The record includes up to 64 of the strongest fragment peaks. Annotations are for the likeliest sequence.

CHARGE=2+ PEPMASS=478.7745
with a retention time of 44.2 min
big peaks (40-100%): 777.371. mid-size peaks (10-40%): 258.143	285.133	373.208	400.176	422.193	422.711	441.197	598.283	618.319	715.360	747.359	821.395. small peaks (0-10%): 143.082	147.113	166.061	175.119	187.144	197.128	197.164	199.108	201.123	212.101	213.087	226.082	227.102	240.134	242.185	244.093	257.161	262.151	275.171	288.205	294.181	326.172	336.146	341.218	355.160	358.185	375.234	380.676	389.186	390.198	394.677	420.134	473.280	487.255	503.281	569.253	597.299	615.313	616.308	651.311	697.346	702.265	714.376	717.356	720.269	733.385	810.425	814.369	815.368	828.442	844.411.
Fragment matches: 147.113 = y1+, 242.185 = b2+, 257.161 = y2-H2O+, 258.143 = y2-NH3+, 275.171 = y2+, 358.185 = y6++, 390.198 = y3+, 503.281 = y4+, 697.346 = y6-H2O+, 715.360 = y6+, 810.425 = b7+, 828.442 = y7+
Possible identities:
1. KLPDLDQK | secure
Modified residues: none; Chemical formula: C42H73N11O14; Calculated monoisotopic mass: 955.5338 Da; Error: +0.6 ppm; Explained intensity: 18%; Cleavages seen: 6 of 7; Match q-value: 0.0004

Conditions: Organism of origin: Rattus norvegicus. Experimental condition: material: beta cell line (insulinoma cells); extract: anti-FLAG co-immunoprecipitate, on-bead tryptic digest. The protein sample was treated with trypsin for digestion. These are HCD spectra acquired on Q Exactive.